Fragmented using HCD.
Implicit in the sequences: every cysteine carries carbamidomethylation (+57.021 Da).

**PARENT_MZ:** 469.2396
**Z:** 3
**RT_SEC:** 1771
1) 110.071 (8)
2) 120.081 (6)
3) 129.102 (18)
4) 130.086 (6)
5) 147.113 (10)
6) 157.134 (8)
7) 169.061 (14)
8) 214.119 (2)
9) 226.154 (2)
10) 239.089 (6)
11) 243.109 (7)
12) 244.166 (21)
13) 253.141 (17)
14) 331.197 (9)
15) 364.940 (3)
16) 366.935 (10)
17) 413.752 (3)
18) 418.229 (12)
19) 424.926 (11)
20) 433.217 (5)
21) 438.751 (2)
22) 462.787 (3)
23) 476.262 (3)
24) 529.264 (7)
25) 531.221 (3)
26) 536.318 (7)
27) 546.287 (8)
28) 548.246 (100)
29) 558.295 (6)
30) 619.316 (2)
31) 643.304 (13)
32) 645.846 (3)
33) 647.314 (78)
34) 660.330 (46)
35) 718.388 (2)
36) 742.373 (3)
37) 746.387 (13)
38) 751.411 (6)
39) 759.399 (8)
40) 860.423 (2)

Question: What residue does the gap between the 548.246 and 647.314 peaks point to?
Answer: The gap equals 99.068 and corresponds to valine (V), which has a residue mass of 99.068.

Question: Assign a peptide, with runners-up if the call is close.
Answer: RFEDVVNQSSPK [0.99]

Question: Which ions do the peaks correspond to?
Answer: 548.246 (b4) | 647.314 (b5) | 660.330 (y6) | 244.166 (y2) | 129.102 (y1-18) | 643.304 (y6-17) | 746.387 (b6) | 418.229 (y4) | 147.113 (y1) | 331.197 (y3) | 759.399 (y7) | 546.287 (y5) | 243.109 (int NQ) | 529.264 (y5-17) | 120.081 (imm F) | 130.086 (y1-17) | 433.217 (b3) | 742.373 (y7-17) | 531.221 (b4-17) | 860.423 (b7) | 214.119 (int VN) | 226.154 (y2-18) | 718.388 (a6) | 619.316 (a5)